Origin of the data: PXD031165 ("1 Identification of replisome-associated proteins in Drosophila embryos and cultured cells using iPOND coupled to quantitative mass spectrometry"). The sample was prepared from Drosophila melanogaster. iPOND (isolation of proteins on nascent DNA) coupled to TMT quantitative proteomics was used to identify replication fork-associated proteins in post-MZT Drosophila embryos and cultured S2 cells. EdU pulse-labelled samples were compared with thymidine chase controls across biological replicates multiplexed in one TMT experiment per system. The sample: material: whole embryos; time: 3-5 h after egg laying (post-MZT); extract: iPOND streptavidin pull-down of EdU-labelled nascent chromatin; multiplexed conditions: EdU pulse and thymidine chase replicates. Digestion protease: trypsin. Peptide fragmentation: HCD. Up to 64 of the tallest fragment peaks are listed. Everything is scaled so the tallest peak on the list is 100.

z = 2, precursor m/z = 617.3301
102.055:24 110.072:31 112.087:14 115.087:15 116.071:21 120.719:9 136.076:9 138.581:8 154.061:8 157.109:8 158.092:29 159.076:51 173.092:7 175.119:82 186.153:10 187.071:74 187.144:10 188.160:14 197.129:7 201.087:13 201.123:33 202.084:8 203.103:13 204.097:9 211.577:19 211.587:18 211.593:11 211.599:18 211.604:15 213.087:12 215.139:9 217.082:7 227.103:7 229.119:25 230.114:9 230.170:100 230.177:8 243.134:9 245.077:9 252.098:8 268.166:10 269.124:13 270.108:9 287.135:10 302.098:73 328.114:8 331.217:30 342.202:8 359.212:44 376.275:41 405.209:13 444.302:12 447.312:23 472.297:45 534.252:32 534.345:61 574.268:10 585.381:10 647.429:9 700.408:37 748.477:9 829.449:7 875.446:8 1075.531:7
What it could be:
1) (+229.16)-EILDETER, probability 99%
Modifications: a TMT 6/10/11-plex tag on the N-terminus; Intensity explained: 39%; Cleavages seen: 6 of 7; From protein: ALG-2 interacting protein X (ALiX, Q9VB05)
Marked peaks:
| m/z | ion |
|---|---|
| 230.170 | whole tag |
| 175.119 | y1 |
| 472.297 | b2 |
| 359.212 | b1 |
| 700.408 | b4 |
| 534.252 | y4 |
| 331.217 | a1 |
| 158.092 | y1-NH3 |
| 102.055 | imm(E) |
| 112.087 | imm(R-NH3) |
| 405.209 | y3 |
| 444.302 | a2 |
| 585.381 | b3 |
| 287.135 | y2-NH3 |
| 157.109 | y1-H2O |
| 875.446 | y7 |
| 342.202 | internal ILD |
| 829.449 | b5 |